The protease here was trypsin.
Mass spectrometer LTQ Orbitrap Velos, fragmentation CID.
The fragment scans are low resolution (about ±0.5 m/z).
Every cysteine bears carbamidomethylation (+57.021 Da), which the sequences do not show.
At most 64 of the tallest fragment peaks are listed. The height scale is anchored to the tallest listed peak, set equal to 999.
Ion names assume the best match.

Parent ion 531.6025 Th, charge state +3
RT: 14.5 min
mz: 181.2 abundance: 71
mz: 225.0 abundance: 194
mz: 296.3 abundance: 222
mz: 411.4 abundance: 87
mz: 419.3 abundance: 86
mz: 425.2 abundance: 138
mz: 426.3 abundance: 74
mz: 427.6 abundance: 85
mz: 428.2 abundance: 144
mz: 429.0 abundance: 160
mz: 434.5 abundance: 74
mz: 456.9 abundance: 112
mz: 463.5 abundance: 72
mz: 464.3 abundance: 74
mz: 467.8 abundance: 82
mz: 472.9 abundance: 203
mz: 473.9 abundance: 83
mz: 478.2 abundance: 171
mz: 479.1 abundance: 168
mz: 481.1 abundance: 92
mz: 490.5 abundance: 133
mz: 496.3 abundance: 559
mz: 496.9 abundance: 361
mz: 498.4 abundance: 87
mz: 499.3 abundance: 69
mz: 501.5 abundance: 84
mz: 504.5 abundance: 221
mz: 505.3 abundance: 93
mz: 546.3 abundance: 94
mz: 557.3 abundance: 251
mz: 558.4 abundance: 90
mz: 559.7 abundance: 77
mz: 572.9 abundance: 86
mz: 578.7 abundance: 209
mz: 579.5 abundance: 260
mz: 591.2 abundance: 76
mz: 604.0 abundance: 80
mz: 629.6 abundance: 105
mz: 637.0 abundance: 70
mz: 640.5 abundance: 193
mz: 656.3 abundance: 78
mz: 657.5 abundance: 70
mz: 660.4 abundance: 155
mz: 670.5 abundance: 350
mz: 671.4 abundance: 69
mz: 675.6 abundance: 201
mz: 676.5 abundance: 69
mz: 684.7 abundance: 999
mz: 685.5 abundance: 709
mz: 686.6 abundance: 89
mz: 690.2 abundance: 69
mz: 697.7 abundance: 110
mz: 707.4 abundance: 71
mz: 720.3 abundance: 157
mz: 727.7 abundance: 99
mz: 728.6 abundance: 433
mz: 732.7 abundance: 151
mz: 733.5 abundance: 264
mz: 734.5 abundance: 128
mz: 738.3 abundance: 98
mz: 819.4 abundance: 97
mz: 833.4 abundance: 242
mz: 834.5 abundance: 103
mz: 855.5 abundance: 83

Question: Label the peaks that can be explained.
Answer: 181.2 is y1, 296.3 is y2, 425.2 is y3, 557.3 is y4, 670.5 is y5, 855.5 is y7, 428.2 is y7++, 684.7 is y12++, 728.6 is y13++, 225.0 is b2, 738.3 is b7, 591.2 is b6-H2O, 720.3 is b7-H2O, 558.4 is y4 isotope, 671.4 is y5 isotope

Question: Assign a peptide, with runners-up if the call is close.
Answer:
- HSPDTAEGQLK(+4.03)EDR(+6.02)	0.99

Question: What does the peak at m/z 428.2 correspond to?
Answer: What appears at m/z 428.2 is y7++, namely the last 7 residues (GQLKEDR), charge 2+.

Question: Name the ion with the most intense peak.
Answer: The ion y12++ gives the peak at m/z 684.7; it corresponds to the last 12 residues (PDTAEGQLKEDR), charge 2+.